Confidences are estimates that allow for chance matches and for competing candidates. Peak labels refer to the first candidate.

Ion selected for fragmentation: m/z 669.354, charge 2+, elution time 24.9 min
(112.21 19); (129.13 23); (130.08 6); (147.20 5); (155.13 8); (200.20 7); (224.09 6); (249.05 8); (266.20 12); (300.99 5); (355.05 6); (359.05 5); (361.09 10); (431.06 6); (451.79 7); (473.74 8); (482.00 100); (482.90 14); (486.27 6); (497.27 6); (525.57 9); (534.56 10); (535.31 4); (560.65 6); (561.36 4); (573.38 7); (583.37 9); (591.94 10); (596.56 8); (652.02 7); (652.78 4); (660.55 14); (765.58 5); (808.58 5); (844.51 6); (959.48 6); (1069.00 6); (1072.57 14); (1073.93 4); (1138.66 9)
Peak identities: 147.20 is y1+ +K | 573.38 is y5+ | 844.51 is y8+ +TVA | 959.48 is y9+ +D | 1072.57 is y10+ +I | 266.20 is b2+ +HQ | 765.58 is b7+ | 525.57 is b9++ +HF | 129.13 is y1-H2O+ | 200.20 is y2-H2O+ | 591.94 is y11-H2O++ | 249.05 is b2-NH3+ | 361.09 is b3-H2O+ | 660.55 is parent-H2O++
Proposed peptide: HQIDTVAHFAAK (prob. 0.99)
Formula: C60H92N18O17 | Monoisotopic mass: 1336.6888 Da | Matched intensity: 33% | Backbone bonds with an ion: 6 of 11 | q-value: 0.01 | Precursor neutral mass: 1336.693 Da

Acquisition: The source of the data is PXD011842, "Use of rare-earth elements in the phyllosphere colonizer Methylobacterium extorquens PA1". Sample from Methylorubrum extorquens PA1. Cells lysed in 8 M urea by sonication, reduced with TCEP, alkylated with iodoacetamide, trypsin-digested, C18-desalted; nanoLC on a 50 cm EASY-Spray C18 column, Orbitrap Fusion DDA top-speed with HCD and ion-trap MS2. Experimental condition: strain: PA1; material: bacterial cells. The enzyme used for digestion was trypsin. These are HCD spectra acquired on Orbitrap Fusion. Fragment tolerance: 0.5 m/z.